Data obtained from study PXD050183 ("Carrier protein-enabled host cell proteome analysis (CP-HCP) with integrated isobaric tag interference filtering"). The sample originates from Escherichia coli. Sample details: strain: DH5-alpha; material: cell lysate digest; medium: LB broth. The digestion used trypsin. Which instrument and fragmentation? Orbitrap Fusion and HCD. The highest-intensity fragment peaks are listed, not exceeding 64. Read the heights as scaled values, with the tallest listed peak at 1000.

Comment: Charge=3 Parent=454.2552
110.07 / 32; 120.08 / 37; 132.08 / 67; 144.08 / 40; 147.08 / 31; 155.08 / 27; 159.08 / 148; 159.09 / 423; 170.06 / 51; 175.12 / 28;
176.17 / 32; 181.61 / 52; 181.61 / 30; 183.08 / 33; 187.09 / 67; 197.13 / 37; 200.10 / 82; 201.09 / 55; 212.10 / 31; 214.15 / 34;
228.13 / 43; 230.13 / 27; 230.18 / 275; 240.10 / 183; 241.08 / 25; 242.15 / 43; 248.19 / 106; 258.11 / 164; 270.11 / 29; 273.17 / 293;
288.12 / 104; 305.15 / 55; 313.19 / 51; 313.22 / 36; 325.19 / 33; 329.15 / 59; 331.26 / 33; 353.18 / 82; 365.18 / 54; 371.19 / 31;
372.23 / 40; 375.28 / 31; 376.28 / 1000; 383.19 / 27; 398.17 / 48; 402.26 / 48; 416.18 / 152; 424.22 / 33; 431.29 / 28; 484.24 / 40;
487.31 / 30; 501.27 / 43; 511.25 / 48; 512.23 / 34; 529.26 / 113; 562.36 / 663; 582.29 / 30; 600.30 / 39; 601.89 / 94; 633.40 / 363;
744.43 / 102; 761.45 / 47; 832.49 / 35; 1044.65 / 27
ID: SAEQLAQAWK[TMT6plex] (high)
Molecular formula: C58[13C]4H98N15[15N]O18
Precursor mass error: +6.5 ppm
Bond coverage: 8 of 9
Source protein: Formate-dependent phosphoribosylglycinamide formyltransferase (purT, P33221)
Taxon: Escherichia coli
Neutral mass: 1359.744 Da
Order not fixed by the main ion series: S1-A2
Ion assignments:
mz,ion
159.08,b2
159.09,imm(W)
183.08,internal-AE-H2O
200.10,internal-AQ
201.09,internal-AE
214.15,internal-QL-CO
240.10,internal-EQ-H2O
242.15,internal-QL
258.11,internal-EQ
270.11,b3-H2O
273.17,y2-NH3^2+
288.12,b3
313.19,internal-QLA
329.15,internal-AEQ
353.18,internal-EQL-H2O
371.19,internal-EQL
376.28,y1
398.17,b4-H2O
416.18,b4
501.27,a5
511.25,b5-H2O
512.23,b5-NH3
529.26,b5
562.36,y2
582.29,b6-H2O
600.30,b6
633.40,y3
744.43,y4-NH3
761.45,y4
832.49,y5